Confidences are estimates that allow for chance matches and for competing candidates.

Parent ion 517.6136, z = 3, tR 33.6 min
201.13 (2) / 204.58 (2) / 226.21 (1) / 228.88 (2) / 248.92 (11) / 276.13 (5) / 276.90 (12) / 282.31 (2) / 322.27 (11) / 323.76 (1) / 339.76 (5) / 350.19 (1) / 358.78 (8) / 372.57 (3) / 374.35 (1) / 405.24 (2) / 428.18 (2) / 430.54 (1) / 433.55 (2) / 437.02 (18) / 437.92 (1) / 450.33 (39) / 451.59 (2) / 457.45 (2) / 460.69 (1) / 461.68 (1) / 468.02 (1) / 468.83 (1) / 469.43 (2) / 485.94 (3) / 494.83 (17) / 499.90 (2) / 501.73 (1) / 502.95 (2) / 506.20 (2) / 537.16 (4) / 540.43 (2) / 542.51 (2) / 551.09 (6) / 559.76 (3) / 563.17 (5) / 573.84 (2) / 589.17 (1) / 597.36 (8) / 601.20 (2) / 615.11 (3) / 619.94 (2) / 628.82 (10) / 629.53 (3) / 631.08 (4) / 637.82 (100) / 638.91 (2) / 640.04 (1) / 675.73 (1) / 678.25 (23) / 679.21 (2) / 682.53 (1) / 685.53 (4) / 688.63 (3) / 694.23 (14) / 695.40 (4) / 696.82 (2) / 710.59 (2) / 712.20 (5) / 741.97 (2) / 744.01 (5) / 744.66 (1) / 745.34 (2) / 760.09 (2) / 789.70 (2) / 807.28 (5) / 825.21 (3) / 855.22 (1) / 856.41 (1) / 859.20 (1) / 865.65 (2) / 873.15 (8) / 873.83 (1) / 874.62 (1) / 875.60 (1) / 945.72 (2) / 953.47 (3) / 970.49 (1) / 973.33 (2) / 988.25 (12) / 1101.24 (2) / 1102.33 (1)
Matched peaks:
  322.27 y2
  450.33 y3
  563.17 y4
  678.25 y5
  807.28 y6
  573.84 y9++
  637.82 y10++
  694.23 y11++
  276.90 b2
  631.08 b5
  372.57 b6++
  873.15 b7
  437.02 b7++
  988.25 b8
  494.83 b8++
  1101.24 b9
  551.09 b9++
  615.11 b10++
  688.63 b11++
  628.82 y10-H2O++
  248.92 a2
  679.21 y5 M+1
  1102.33 b9 M+1
Match: YIKPELEDIQFR
Confidence in the match: confident, 99%
Not ruled out: nothing close
Chemical formula: C72H111N17O21
Theoretical neutral mass: 1549.8140 Da
Error: +3.2 ppm
Bond coverage: 10 of 11
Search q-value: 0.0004
Protein's organism: Trichococcus patagoniensis
Measured neutral mass: 1549.819 Da
Order not shown by the fragments: P4-E5

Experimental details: Sample from Trichococcus patagoniensis. Conditions of this sample: strain: DSM 18806T; material: cells; treatment: growth at 30 °C; extract: French press lysate, in-gel tryptic digest; fraction: gel slice c. The proteins were cleaved with trypsin. Fragmentation by CID; spectra measured on LTQ Orbitrap. Expect fragment mass errors of up to 0.5 m/z.